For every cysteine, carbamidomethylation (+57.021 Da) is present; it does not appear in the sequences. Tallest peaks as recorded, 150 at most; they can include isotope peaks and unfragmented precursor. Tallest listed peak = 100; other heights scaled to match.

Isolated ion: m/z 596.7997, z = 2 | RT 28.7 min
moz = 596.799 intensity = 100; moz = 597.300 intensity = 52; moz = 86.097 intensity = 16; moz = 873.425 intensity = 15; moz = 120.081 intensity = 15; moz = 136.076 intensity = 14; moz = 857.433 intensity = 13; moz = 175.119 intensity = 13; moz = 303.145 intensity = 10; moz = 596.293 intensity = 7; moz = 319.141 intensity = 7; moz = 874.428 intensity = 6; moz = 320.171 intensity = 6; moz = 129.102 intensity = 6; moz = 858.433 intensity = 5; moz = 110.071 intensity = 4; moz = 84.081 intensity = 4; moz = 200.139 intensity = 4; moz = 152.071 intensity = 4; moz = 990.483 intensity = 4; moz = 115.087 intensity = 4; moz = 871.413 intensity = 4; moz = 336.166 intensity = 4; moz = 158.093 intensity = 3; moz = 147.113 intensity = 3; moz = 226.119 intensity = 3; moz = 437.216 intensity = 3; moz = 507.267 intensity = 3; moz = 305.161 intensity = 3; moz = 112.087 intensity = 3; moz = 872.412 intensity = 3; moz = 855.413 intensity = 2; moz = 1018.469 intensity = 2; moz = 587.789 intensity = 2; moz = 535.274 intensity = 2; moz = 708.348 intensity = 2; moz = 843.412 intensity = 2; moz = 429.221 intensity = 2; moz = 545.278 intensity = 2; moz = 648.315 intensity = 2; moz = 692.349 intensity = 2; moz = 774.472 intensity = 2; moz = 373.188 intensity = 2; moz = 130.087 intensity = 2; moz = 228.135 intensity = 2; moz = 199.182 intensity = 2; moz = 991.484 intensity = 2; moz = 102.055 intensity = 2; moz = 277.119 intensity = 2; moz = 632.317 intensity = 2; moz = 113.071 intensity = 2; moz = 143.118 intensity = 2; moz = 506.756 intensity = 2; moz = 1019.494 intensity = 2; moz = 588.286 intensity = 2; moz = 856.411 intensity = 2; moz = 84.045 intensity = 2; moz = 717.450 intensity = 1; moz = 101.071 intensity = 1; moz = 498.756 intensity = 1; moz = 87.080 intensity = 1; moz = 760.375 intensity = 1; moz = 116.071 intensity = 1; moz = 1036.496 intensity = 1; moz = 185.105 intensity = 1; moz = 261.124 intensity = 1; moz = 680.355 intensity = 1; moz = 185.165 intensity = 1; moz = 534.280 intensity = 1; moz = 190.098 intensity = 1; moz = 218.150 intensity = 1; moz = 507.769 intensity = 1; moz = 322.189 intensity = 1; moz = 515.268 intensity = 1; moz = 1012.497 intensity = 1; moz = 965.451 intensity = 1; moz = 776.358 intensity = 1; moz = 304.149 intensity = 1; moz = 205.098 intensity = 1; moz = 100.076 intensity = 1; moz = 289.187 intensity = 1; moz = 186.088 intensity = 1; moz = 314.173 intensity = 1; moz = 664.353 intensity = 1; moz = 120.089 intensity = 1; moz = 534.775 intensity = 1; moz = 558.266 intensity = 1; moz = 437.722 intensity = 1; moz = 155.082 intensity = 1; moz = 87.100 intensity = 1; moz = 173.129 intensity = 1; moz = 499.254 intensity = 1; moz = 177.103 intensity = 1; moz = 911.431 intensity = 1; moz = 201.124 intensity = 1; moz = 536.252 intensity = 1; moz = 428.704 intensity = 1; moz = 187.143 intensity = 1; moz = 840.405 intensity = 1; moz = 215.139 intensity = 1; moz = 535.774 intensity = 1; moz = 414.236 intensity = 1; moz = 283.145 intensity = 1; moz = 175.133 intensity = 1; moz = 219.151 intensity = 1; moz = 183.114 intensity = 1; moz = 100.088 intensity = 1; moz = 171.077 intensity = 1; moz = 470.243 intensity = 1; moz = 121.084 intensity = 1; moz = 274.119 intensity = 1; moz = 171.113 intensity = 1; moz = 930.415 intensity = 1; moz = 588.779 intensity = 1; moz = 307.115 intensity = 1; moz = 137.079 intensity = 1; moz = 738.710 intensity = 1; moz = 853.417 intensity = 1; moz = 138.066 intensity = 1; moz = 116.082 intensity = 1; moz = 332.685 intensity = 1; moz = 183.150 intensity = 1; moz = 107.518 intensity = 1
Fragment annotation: 175.119 -> y1, 322.189 -> y2, 632.317 -> y4, 760.375 -> y5, 873.425 -> y6, 437.216 -> y6^2, 515.268 -> y7^2, 320.171 -> b2, 708.348 -> b5, 871.413 -> b6, 1018.469 -> b7, 158.093 -> y1-NH3, 305.161 -> y2-NH3, 428.704 -> y6-NH3^2, 1012.497 -> y7-NH3, 506.756 -> y7-NH3^2, 303.145 -> b2-NH3, 680.355 -> a5, 843.412 -> a6, 990.483 -> a7, 587.789 -> parent-H2O^2, 596.799 -> parent^2, 84.045 -> imm Q-NH3, 101.071 -> imm Q, 112.087 -> imm R-NH3, 120.081 -> imm F, 136.076 -> imm Y, 121.084 -> imm F 13C, 137.079 -> imm Y 13C, 304.149 -> b2-NH3 13C, 588.286 -> parent-H2O^2 13C, 597.300 -> parent^2 13C, 872.412 -> b6 13C, 874.428 -> y6 13C, 991.484 -> a7 13C
Proposed sequence: YRP[Oxidation]QFYFR
Match confidence: 60%
Could also be: nothing close
Measured neutral mass: 1191.585 Da

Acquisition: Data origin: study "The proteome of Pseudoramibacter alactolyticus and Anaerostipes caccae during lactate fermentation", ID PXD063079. Species in the dataset: Anaerostipes caccae and Pseudoramibacter alactolyticus. Conditions of this sample: material: cells; time: mid-exponential phase. Proteolysis: trypsin. Spectra were acquired by HCD fragmentation; the instrument was Q Exactive.